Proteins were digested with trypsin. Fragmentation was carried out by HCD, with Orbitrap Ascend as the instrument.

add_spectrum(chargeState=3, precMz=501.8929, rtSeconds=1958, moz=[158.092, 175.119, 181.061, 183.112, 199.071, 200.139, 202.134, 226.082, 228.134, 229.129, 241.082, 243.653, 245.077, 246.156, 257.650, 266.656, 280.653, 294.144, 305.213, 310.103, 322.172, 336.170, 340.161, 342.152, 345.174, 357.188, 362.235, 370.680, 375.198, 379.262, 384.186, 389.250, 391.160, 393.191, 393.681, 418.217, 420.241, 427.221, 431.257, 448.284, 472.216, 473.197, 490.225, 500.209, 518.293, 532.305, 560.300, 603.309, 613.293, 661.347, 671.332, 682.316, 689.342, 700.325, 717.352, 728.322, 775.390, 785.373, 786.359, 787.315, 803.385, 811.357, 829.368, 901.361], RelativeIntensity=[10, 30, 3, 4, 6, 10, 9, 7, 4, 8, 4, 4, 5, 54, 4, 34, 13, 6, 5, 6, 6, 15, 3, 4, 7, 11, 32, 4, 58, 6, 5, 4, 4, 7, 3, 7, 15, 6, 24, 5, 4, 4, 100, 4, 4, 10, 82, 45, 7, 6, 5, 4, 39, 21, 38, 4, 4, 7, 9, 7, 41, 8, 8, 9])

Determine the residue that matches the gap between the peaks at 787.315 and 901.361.
The spacing comes out at 114.046. That corresponds to asparagine (N), residue mass 114.043.

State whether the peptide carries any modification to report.
Yes. Modification list: a TMTpro tag on the N-terminus and phosphorylation on S2.

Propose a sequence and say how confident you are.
{"[TMTpro]-GS[Phospho]EENLDEAR": "confident, 99%"}

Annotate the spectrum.
- y1-NH3, 158.09
- y1, 175.12
- internal NL-CO, 200.14
- internal NL, 228.13
- y2-NH3, 229.13
- internal DE, 245.08
- y2, 246.16
- whole tag, 305.21
- y3-H2O, 357.19
- b1, 362.24
- y3, 375.20
- b2-H3PO4, 431.26
- y4-H2O, 472.22
- y4-NH3, 473.20
- y4, 490.23
- b3-H3PO4, 560.30
- y5, 603.31
- b4-H3PO4, 689.34
- y6-NH3, 700.33
- y6, 717.35
- b4, 787.32
- b5-H3PO4, 803.39
- y7-NH3, 829.37
- b5, 901.36

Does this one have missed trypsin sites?
None were missed.

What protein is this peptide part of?
Alpha-adducin (ADD1, P35611), residues 585 to 594.